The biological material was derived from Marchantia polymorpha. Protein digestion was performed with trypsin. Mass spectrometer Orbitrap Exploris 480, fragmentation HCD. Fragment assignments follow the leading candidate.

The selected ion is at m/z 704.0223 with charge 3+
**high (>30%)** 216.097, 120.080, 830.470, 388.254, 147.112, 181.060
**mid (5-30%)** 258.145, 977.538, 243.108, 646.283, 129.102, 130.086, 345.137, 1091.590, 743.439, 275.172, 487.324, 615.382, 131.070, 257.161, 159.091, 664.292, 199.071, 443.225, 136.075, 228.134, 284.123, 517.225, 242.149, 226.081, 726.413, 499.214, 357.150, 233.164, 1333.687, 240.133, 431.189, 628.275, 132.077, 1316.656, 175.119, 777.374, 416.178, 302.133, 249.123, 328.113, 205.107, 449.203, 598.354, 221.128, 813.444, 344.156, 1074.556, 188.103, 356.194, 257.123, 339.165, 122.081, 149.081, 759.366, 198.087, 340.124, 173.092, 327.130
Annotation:
147.112 y_1 +K
275.172 y_2 +Q
388.254 y_3 +L
487.324 y_4 +V
615.382 y_5 +Q
743.439 y_6 +Q
830.470 y_7 +S
977.538 y_8 +F
1091.590 y_9 +N
1333.687 y_11 +NQ
216.097 b_2 +SQ
345.137 b_3 +E
416.178 b_4 +A
517.225 b_5 +T
664.292 b_6 +F
777.374 b_7 +I
129.102 y_1-H2O
130.086 y_1-NH3
257.161 y_2-H2O
258.145 y_2-NH3
598.354 y_5-NH3
726.413 y_6-NH3
813.444 y_7-NH3
1074.556 y_9-NH3
1316.656 y_11-NH3
198.087 b_2-H2O
199.071 b_2-NH3
327.130 b_3-H2O
328.113 b_3-NH3
499.214 b_5-H2O
646.283 b_6-H2O
759.366 b_7-H2O
188.103 a_2
173.092 int. AT
221.128 int. TF-CO
228.134 int. IN
242.149 int. LQ
243.108 int. NQ
249.123 int. TF
257.123 int. QQ
284.123 int. EAT-H2O
302.133 int. EAT
344.156 int. SQQ
356.194 int. INQ
357.150 int. NQN
443.225 int. SQQV
449.203 int. EATF
120.080 imm. F
Peptide: SQEATFINQNFSQQVLQK
Est. probability: 0.99
Formula: C92H144N26O31
Explained intensity: 83%
Backbone bonds with an ion: 15 of 17
Taxon: Marchantia polymorpha
Measured neutral mass: 2109.045 Da
Specificity: one end was not made by the enzyme